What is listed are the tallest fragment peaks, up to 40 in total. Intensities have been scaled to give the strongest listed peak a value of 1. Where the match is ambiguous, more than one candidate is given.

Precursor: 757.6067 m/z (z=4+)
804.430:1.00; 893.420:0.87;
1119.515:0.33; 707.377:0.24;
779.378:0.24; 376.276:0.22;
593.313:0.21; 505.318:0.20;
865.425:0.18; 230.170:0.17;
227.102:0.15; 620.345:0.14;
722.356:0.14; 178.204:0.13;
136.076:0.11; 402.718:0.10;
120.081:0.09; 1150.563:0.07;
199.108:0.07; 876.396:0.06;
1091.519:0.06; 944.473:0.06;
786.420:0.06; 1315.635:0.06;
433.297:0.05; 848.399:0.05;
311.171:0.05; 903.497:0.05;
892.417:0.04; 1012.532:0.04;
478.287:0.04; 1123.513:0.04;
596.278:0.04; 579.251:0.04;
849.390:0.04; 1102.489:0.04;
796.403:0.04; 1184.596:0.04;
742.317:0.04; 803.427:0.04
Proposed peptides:
1. [TMT6plex]-FTDEGNPEPVNNNGYSC[Carbamidomethyl]VPSDEK[TMT6plex], 99%
Theoretical neutral mass: 3026.3969 Da
Bonds covered: 14 of 22
Neutral mass: 3026.398 Da
Labelled peaks:
120.08 immonium F
136.08 immonium Y
199.11 internal PE-CO
227.10 internal PE
230.17 whole tag
311.17 internal PVN
376.28 y1
402.72 y5++
478.29 b2
505.32 y2
593.31 b3
596.28 internal PVNNNG
620.35 y3
707.38 y4
722.36 b4
779.38 b5
786.42 y5-H2O
804.43 y5
865.43 a6
876.40 b6-NH3
893.42 b6
903.50 y6
1091.52 a8
1102.49 b8-NH3
1119.52 b8
1150.56 y8
1315.64 b10

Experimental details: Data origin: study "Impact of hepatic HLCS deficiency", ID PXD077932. Organism: Mus musculus. Experimental condition: run type: fraction series; material: liver; genotype: Hlcs floxed; time: 24 h fasted; tmt mix: eGFP-injected control and iCre-injected Hlcs liver knockout; fraction: 20. Proteolysis was carried out with trypsin. MS instrument: Orbitrap Fusion Lumos | fragmentation: HCD.